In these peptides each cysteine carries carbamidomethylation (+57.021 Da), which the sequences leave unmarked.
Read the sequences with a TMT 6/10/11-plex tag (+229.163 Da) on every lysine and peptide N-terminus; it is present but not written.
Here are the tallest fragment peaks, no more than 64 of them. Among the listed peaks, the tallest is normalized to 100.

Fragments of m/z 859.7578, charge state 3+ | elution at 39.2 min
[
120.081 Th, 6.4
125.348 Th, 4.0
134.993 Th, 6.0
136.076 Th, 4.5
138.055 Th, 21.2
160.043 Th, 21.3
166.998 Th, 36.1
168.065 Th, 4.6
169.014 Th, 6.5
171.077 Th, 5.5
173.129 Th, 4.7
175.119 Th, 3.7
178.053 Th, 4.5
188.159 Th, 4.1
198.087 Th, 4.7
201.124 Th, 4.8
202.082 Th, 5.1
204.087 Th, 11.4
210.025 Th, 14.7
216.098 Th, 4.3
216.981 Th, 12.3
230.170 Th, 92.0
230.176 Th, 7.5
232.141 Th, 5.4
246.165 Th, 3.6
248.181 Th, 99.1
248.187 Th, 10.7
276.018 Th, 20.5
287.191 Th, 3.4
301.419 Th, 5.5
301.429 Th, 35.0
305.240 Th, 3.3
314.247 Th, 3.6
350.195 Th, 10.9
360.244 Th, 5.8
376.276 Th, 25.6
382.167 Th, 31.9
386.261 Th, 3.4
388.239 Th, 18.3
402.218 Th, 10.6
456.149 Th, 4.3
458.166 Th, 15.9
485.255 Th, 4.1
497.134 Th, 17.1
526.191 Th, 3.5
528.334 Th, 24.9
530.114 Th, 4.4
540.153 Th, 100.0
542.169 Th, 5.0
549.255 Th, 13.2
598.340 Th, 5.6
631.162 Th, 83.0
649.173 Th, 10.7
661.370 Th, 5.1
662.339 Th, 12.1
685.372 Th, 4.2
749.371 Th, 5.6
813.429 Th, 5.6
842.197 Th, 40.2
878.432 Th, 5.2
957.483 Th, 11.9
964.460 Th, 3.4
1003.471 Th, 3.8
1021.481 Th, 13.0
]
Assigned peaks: y1 +K at 376.276 | b1 +G at 287.191 | b2 +D at 402.218 | b3 +M(+15.99) at 549.255 | b4 +I at 662.339 | b5 +S at 749.371 | b7 +QS at 964.460 | b8 +G at 1021.481 | y4-CH4SO at 661.370 | b3-CH4SO at 485.255 | b4-CH4SO at 598.340 | b5-CH4SO at 685.372 | b6-CH4SO at 813.429 | b8-CH4SO at 957.483 | b8-H2O at 1003.471 | cleaved tag at 230.170
Call: GDM(+15.99)ISQSGLSNSTESLDSM(+15.99)K
Certainty: 90%
Modifications: oxidation on M3 and oxidation on M19
Calculated monoisotopic mass: 2576.2351 Da
Share of listed intensity explained: 22%
Cleavages seen: 8 of 19
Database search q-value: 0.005
Organism: Mus musculus
Residues whose order the peaks leave open: Q6-S7, L9-M19

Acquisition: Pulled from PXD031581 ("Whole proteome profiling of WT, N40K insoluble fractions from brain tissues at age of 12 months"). This one is from Mus musculus. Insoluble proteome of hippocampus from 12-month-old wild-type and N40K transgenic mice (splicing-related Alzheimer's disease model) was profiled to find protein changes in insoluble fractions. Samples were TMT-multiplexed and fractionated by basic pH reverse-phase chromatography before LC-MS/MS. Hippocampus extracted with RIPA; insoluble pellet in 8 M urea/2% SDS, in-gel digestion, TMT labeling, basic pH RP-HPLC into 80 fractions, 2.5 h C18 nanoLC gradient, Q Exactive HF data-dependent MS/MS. Digestion: trypsin. Precursors were fragmented using HCD; instrument: Q Exactive HF.